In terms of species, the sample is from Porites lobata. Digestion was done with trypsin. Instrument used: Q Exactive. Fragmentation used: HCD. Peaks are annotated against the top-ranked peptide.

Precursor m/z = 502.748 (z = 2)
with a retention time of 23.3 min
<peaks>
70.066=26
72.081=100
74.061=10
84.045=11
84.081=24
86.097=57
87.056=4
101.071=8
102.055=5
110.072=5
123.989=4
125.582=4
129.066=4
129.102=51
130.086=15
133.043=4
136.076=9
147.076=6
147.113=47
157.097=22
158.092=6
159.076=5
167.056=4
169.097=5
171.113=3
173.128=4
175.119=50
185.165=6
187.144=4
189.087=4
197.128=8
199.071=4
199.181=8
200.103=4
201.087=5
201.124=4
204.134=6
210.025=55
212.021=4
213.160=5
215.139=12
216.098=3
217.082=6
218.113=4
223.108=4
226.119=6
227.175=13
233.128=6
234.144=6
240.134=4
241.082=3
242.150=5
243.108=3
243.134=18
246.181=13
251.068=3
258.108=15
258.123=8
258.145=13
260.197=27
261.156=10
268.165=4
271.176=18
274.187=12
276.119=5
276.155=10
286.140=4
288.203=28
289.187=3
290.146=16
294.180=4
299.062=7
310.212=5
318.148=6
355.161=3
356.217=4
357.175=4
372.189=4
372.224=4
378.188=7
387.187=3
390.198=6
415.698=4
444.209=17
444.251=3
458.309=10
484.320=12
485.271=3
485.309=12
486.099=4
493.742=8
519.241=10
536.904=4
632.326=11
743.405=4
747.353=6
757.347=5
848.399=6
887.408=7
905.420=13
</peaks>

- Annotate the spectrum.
  147.113 is y1, 261.156 is y2, 390.198 is y3, 519.241 is y4, 632.326 is y5, 747.353 is y6, 848.399 is y7, 905.420 is y8, 157.097 is b2, 258.145 is b3, 130.086 is y1-NH3, 372.189 is y3-H2O, 415.698 is y7-H2O++, 887.408 is y8-H2O, 444.209 is y8-H2O++, 240.134 is b3-H2O, 355.161 is b4-H2O, 129.102 is a2, 493.742 is precursor-H2O++, 387.187 is internal-GTDI, 72.081 is immonium V, 74.061 is immonium T, 84.045 is immonium E-H2O, 84.081 is immonium K-NH3, 86.097 is immonium L/I, 87.056 is immonium N, 102.055 is immonium E

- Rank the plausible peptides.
  VGTDIEENK (prob. 0.99)

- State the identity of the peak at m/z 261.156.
  Assignment for m/z 261.156: y2, i.e. the last 2 residues (NK), charge 1+.

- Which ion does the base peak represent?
  Peak at m/z 72.081, assigned immonium V: the immonium ion of valine.

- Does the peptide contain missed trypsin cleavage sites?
  Zero missed sites.